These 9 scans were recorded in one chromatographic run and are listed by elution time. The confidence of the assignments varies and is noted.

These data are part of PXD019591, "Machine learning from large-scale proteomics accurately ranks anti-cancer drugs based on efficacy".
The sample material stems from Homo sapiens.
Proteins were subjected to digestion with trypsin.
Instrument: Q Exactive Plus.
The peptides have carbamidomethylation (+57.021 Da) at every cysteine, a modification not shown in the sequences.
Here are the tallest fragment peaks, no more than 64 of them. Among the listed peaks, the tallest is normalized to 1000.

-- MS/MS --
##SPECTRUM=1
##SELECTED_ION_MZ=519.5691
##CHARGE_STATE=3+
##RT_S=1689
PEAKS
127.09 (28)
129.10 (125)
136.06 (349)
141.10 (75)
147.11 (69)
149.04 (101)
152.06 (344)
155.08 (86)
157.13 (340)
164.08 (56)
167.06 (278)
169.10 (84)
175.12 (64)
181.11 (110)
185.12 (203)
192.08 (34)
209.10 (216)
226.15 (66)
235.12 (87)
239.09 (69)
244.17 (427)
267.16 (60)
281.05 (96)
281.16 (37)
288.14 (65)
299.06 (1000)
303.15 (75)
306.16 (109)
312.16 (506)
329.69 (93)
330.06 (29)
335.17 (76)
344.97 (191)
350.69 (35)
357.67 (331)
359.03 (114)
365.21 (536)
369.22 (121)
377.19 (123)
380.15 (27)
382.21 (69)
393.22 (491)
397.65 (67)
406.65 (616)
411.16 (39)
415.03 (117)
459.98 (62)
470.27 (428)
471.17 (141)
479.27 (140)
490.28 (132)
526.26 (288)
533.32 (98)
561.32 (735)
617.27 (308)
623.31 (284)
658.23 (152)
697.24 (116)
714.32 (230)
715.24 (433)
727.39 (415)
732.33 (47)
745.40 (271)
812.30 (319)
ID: ALAHPAPSPGSCS[Phospho]PK
Est. probability: 0.98
Close rivals: none
Matched intensity: 52%
Fragment annotation:
- 561.32: b6
- 406.65: y7^2
- 393.22: b4
- 715.24: y6
- 244.17: y2
- 727.39: b8-H2O
- 157.13: a2
- 357.67: y7-H3PO4^2
- 812.30: y7
- 617.27: y6-H3PO4
- 745.40: b8
- 714.32: y7-H3PO4
- 209.10: internal AH
- 658.23: y5
- 129.10: y1-H2O
- 377.19: internal AHPA
- 697.24: y6-H2O
- 181.11: internal AH-CO
- 306.16: internal AHP
- 533.32: a6
- 329.69: b7^2
- 235.12: internal HP
- 155.08: internal PG
- 169.10: internal PA
- 141.10: internal PA-CO
- 147.11: y1
- 397.65: y7-H2O^2
- 226.15: y2-H2O
- 411.16: y3
- 281.16: b6^2
- 127.09: internal PG-CO

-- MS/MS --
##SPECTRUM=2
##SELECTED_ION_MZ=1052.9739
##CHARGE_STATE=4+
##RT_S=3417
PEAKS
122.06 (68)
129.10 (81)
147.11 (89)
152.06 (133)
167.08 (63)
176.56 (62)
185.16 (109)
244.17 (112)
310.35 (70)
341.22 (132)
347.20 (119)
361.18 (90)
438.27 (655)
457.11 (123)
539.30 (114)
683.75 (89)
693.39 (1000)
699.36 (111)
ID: VLPSISLS[Phospho]PGPQPPKS[Phospho]PGPHSEEEDEAEPS[Phospho]TVPGTPPPK
Est. probability: 0.05
Close rivals: VLPS[Phospho]ISLS[Phospho]PGPQPPKS[Phospho]PGPHSEEEDEAEPSTVPGTPPPK - 0.05; VLPSIS[Phospho]LS[Phospho]PGPQPPKS[Phospho]PGPHSEEEDEAEPSTVPGTPPPK - 0.05; VLPSISLS[Phospho]PGPQPPKS[Phospho]PGPHS[Phospho]EEEDEAEPSTVPGTPPPK - 0.05
The peaks do not settle the modification site.
Fragment annotation (top candidate):
- 693.39: y7
- 438.27: y4
- 341.22: y3
- 347.20: y7^2
- 244.17: y2
- 185.16: a2
- 147.11: y1
- 129.10: y1-H2O

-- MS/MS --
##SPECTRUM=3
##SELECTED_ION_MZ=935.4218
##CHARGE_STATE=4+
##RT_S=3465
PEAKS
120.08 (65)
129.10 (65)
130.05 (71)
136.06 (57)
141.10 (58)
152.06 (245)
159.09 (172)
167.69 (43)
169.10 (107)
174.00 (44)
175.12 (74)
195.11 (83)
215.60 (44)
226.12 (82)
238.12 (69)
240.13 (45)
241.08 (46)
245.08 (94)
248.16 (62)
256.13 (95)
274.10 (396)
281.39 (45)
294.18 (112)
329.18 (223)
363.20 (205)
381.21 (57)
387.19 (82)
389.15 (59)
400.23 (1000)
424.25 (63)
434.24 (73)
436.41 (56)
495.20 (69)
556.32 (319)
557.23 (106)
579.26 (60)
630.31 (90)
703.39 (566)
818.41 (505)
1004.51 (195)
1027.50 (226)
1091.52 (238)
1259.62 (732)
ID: SGEIPSEQHPGASAS[Phospho]PPCASPPVSAPASWDFGVPQR with an M+1 precursor
Est. probability: 0.45
Close rivals: SGEIPSEQHPGASASPPCAS[Phospho]PPVSAPASWDFGVPQR with an M+1 precursor - 0.20; SGEIPS[Phospho]EQHPGASASPPCASPPVSAPASWDFGVPQR with an M+1 precursor - 0.10; SGEIPSEQHPGAS[Phospho]ASPPCASPPVSAPASWDFGVPQR with an M+1 precursor - 0.10
The peaks do not settle the modification site.
Fragment annotation (top candidate):
- 400.23: y3
- 1259.62: y11
- 703.39: y6
- 818.41: y7
- 274.10: b3
- 556.32: y5
- 1091.52: y9
- 1004.51: y8
- 159.09: imm(W)
- 294.18: internal PPV
- 169.10: internal AP
- 557.23: internal PASWD
- 256.13: internal ASP
- 630.31: y11^2
- 195.11: internal PP
- 226.12: internal PQ
- 387.19: b4
- 175.12: y1
- 238.12: internal ASP-H2O
- 120.08: imm(F)
- 141.10: internal AP-CO
- 381.21: internal SPPV
- 240.13: internal APA

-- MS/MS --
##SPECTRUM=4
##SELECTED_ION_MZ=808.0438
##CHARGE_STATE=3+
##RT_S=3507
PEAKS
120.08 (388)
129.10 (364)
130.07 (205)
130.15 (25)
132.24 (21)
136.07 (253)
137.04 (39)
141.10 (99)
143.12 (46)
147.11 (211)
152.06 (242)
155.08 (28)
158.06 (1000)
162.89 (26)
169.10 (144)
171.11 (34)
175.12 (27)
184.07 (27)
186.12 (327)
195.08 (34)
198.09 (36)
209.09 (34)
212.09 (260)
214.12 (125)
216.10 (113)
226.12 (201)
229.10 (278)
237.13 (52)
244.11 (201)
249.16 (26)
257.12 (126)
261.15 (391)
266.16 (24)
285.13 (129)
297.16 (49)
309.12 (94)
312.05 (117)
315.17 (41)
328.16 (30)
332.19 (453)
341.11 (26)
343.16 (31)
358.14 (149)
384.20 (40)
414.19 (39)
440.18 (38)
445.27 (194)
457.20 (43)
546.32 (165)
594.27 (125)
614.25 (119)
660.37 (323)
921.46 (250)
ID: [Carbamyl]-NVNNEVHFFENNNFNTIANK
Est. probability: 0.80
Close rivals: none
Fragment annotation:
- 158.06: b1
- 332.19: y3
- 261.15: y2
- 120.08: imm(F)
- 129.10: y1-H2O
- 186.12: internal VN-CO
- 660.37: y6
- 921.46: y8
- 147.11: y1
- 445.27: y4
- 546.32: y5
- 358.14: internal NNE
- 285.13: internal HF
- 257.12: b2
- 214.12: internal VN
- 614.25: b5
- 216.10: internal NT
- 237.13: internal VH
- 457.20: internal VNNE
- 315.17: y3-NH3
- 384.20: internal VHF
- 198.09: internal NT-H2O
- 343.16: internal NEV
- 328.16: internal VNN

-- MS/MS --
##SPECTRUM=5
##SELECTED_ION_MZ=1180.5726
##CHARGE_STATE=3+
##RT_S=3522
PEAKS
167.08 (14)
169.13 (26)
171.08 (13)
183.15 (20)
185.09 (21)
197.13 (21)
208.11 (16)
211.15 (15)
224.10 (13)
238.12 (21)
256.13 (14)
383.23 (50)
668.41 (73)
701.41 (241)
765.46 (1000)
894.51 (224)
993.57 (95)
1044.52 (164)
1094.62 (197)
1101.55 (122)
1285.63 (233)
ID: RGPLSQNGSFGPSPVSGGECS[Phospho]PPLTVEPPVRPLS
Est. probability: 0.60
Close rivals: RGPLSQNGSFGPSPVS[Phospho]GGECSPPLTVEPPVRPLS - 0.15; RGPLSQNGSFGPS[Phospho]PVSGGECSPPLTVEPPVRPLS - 0.10
The peaks do not settle the modification site.
Fragment annotation (top candidate):
- 765.46: y7
- 701.41: y13^2
- 1285.63: b13
- 894.51: y8
- 1094.62: y10
- 1044.52: b10
- 1101.55: b11
- 993.57: y9
- 668.41: y6
- 383.23: y7^2
- 169.13: internal PV-CO
- 197.13: internal PV
- 185.09: internal PS
- 183.15: internal PL-CO
- 211.15: internal PL
- 167.08: internal PS-H2O

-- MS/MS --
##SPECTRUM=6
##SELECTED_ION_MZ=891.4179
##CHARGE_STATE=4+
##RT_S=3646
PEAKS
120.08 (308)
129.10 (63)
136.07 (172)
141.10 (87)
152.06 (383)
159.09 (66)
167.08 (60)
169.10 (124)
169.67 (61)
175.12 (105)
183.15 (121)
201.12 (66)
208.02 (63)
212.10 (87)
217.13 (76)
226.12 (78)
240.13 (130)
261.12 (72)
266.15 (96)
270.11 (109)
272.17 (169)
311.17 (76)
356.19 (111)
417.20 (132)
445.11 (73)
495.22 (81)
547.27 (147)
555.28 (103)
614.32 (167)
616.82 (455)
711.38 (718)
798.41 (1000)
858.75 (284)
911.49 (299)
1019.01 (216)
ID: WPSVSSLDSALESS[Phospho]PSLHSPADPSHLSPPASSPR
Est. probability: 0.25
Close rivals: WPS[Phospho]VSSLDSALESSPSLHSPADPSHLSPPASSPR - 0.05; WPSVS[Phospho]SLDSALESSPSLHSPADPSHLSPPASSPR - 0.05; WPSVSS[Phospho]LDSALESSPSLHSPADPSHLSPPASSPR - 0.05
The peaks do not settle the modification site.
Fragment annotation (top candidate):
- 798.41: y8
- 711.38: y7
- 616.82: y12^2
- 911.49: y9
- 1019.01: y20^2
- 272.17: y2
- 614.32: y6
- 169.10: internal PA
- 356.19: y7^2
- 175.12: y1
- 266.15: internal PPA
- 141.10: internal PA-CO
- 201.12: internal SL
- 159.09: imm(W)

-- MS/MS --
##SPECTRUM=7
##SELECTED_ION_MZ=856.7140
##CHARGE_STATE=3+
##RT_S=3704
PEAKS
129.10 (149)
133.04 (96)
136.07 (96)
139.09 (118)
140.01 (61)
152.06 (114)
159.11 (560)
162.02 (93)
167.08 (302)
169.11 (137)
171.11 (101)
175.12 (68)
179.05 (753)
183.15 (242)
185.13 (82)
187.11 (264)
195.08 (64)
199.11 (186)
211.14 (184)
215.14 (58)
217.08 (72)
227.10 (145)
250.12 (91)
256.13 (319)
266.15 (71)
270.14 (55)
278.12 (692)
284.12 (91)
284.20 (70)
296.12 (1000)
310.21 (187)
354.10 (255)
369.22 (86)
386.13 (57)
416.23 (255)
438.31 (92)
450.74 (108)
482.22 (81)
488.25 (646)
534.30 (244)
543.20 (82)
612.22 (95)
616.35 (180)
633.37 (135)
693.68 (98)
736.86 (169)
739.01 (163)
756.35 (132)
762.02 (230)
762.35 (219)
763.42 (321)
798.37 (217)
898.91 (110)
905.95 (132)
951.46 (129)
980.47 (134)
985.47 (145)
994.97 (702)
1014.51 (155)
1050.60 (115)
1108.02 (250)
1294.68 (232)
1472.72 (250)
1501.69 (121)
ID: SVS[Phospho]PESNDSISEELNHFKPIVC
Est. probability: 0.95
Close rivals: none
Matched intensity: 57%
Fragment annotation:
- 179.05: y1
- 994.97: y17^2
- 278.12: y2
- 488.25: y4
- 159.11: a2
- 763.42: y6
- 256.13: b3-H3PO4
- 187.11: b2
- 354.10: b3
- 1472.72: y12
- 1108.02: y19^2
- 183.15: internal PI-CO
- 310.21: internal PIV
- 199.11: internal PE-CO
- 211.14: internal PI
- 616.35: y5
- 736.86: y12^2
- 739.01: y19^3
- 1014.51: y8
- 227.10: internal PE
- 951.46: y16^2
- 450.74: y7^2
- 133.04: imm(C(cam))
- 438.31: internal KPIV
- 543.20: internal PESND
- 482.22: b5-H3PO4
- 217.08: internal ES

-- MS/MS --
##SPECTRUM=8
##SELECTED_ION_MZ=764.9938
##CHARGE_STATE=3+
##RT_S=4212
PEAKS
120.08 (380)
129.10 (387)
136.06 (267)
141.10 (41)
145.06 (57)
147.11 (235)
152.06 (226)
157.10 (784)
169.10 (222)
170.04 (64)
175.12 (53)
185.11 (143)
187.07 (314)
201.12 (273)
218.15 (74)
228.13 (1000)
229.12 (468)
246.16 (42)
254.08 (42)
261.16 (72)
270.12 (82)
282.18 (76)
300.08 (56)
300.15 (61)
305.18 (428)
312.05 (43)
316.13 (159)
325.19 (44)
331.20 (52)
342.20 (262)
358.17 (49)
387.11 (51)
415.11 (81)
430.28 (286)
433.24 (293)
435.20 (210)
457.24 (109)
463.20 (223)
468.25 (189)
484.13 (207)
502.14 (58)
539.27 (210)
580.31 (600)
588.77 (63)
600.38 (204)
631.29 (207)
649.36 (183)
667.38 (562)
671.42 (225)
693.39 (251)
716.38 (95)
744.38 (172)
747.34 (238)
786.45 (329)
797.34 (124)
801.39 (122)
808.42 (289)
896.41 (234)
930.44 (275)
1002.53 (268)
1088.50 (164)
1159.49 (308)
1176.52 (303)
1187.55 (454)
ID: SPMFPALGEASS[Phospho]DDDLFQSAK
Est. probability: 0.55
Close rivals: SPMFPALGEAS[Phospho]SDDDLFQSAK - 0.40
The peaks do not settle the modification site.
Fragment annotation (top candidate):
- 157.10: a2
- 580.31: y5
- 305.18: y3
- 129.10: y1-H2O
- 120.08: imm(F)
- 433.24: y4
- 808.42: y7
- 930.44: b9
- 201.12: y2-NH3
- 693.39: y6
- 147.11: y1
- 463.20: b4
- 435.20: a4
- 631.29: b6
- 468.25: internal PALGE
- 744.38: b7
- 1088.50: b11
- 316.13: b3
- 801.39: b8
- 716.38: a7
- 282.18: internal PAL
- 218.15: y2
- 300.15: internal LGE

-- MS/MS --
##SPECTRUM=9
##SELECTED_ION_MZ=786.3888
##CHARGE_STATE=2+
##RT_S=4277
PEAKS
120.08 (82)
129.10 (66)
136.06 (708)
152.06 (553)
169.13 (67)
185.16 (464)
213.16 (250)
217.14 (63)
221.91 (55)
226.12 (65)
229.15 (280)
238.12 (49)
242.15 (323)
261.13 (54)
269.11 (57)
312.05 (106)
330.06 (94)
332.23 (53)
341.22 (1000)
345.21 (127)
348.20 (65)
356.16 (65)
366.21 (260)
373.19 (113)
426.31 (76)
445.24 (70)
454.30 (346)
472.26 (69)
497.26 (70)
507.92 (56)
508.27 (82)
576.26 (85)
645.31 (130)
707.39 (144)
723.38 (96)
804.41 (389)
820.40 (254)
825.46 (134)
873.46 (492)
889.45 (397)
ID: VIQLM[Oxidation]PS[Phospho]PIMHPL
Est. probability: 0.90
Close rivals: VIQLMPS[Phospho]PIM[Oxidation]HPL - 0.05
The peaks do not settle the modification site.
Matched intensity: 49%
Fragment annotation (top candidate):
- 341.22: b3
- 873.46: y8-H3PO4
- 185.16: a2
- 454.30: b4
- 242.15: internal IQ
- 229.15: y2
- 366.21: y3
- 213.16: b2
- 707.39: y6
- 426.31: a4
- 497.26: y4
- 348.20: y3-H2O
- 269.11: internal MH
- 261.13: internal LM[Oxidation]